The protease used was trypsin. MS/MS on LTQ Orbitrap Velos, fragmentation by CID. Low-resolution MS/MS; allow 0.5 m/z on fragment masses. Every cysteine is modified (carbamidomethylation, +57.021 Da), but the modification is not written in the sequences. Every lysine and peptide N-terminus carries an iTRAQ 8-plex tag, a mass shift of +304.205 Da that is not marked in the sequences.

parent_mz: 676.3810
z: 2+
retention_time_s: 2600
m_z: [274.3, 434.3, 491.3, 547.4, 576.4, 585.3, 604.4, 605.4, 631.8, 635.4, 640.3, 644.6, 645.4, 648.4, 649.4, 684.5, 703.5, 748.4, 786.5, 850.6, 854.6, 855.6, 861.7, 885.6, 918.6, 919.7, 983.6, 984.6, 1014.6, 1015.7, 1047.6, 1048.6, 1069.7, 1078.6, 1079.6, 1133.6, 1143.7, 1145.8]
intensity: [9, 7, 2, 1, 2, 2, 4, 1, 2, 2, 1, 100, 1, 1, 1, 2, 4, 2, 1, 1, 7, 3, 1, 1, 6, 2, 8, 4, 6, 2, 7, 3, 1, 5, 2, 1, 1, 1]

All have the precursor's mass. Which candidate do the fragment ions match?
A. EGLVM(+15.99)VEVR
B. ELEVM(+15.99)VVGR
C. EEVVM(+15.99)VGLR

A

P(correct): 0.99
Peak labels:
  274.3 y2
  918.6 y8
  434.3 b1
  604.4 b3
  703.5 b4
  1078.6 b7
  605.4 b3 isotope
  919.7 y8 isotope
  1079.6 b7 isotope